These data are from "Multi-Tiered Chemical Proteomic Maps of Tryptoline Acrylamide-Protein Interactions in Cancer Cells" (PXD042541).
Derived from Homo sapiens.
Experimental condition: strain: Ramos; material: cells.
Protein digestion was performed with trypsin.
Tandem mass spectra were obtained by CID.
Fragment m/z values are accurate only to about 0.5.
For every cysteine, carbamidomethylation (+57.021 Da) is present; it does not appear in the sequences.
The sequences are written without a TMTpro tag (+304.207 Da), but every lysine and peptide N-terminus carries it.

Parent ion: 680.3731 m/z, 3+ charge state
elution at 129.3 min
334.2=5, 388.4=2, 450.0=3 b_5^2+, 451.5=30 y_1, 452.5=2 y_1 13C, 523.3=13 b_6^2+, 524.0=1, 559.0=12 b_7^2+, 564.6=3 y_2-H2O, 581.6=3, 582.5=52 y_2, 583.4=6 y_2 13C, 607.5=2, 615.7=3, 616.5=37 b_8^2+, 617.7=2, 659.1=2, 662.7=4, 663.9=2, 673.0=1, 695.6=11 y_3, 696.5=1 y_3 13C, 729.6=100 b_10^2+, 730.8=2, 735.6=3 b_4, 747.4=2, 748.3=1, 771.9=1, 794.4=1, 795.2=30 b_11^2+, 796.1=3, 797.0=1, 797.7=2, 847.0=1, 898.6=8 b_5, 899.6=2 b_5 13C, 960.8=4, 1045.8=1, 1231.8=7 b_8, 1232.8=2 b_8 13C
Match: ETEAYFADLIMK (99%)
Elemental formula: C81[13C]14H149N15[15N]4O27S
Error: +1.6 ppm
Intensity explained: 87%
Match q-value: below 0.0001
Species: Homo sapiens
Residues whose order the peaks leave open: E1-A4